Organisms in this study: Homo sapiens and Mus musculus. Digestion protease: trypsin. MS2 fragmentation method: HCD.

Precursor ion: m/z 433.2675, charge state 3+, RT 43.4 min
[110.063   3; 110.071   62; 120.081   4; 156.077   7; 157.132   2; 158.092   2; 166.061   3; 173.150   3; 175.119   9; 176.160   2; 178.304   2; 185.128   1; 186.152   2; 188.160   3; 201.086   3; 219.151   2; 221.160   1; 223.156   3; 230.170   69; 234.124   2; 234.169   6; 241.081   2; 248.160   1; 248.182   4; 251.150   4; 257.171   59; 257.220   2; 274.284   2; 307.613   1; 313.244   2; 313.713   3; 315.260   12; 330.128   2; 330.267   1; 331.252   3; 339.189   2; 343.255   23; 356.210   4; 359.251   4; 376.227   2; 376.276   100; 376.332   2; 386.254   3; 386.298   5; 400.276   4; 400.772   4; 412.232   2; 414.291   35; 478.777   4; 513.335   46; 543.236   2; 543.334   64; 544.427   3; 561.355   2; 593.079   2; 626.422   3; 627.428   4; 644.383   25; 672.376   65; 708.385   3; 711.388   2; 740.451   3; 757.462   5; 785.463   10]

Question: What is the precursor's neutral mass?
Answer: M = (m/z − 1.00728) × 3 = 1296.781 Da.

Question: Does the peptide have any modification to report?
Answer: Yes, it has a TMT 6/10/11-plex tag on the N-terminus and a TMT 6/10/11-plex tag on K7.

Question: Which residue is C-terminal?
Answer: Lysine [K].

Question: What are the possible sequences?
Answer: (+229.16)-LAEELHK(+229.16)
ID confidence: probable
Next best: none

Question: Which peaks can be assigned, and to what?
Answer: y1 +K(+229.16) (376.276), y2 +H (513.335), y2++ (257.171), y3 +L (626.422), y3++ (313.713), b1 +(+229.16)-L (343.255), b2 +A (414.291), b3 +E (543.334), b4 +E (672.376), b5 +L (785.463), y1-NH3 (359.251), a1 (315.260), a2 (386.298), a4 (644.383), a5 (757.462), internal AE (201.086), internal LH-CO (223.156), internal LH (251.150), internal AEE (330.128), H immonium (110.071), cleaved tag (230.170)

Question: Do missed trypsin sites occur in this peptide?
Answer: No site was missed.

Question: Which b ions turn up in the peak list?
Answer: b1, b2, b3, b4 and b5.

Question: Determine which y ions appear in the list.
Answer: y1, y2 and y3.